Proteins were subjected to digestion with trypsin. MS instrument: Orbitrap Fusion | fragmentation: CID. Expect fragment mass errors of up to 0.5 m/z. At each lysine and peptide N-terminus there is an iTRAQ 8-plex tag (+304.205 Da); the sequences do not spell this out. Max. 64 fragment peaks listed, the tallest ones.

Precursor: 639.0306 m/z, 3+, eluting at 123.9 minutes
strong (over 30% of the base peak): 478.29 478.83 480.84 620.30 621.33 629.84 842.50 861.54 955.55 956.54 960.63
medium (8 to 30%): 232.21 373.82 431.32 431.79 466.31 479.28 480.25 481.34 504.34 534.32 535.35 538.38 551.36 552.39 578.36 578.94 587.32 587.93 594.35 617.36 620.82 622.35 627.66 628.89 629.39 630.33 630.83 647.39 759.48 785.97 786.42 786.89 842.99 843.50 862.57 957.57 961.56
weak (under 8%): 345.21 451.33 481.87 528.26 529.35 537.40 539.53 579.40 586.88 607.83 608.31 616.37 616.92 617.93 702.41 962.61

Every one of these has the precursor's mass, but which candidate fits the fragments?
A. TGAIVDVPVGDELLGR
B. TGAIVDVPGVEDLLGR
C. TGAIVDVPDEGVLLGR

A
The counts of b and y ions that match are 12 for A, 10 for B and 9 for C.

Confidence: 99%
Peak annotations:
| m/z | ion |
|---|---|
| 232.21 | y2+ |
| 345.21 | y3+ |
| 478.29 | y9++ |
| 480.84 | b7++ |
| 529.35 | b8++ |
| 534.32 | b3+ |
| 578.94 | b9++ |
| 587.32 | y5+ |
| 629.39 | b4-H2O+ |
| 647.39 | b4+ |
| 702.41 | y6+ |
| 759.48 | y7+ |
| 786.42 | b13++ |
| 842.50 | b14++ |
| 861.54 | b6+ |
| 862.57 | b6+ M+1 |
| 955.55 | y9+ |
| 956.54 | y9+ M+1 |
| 960.63 | b7+ |
| 961.56 | b7+ M+1 |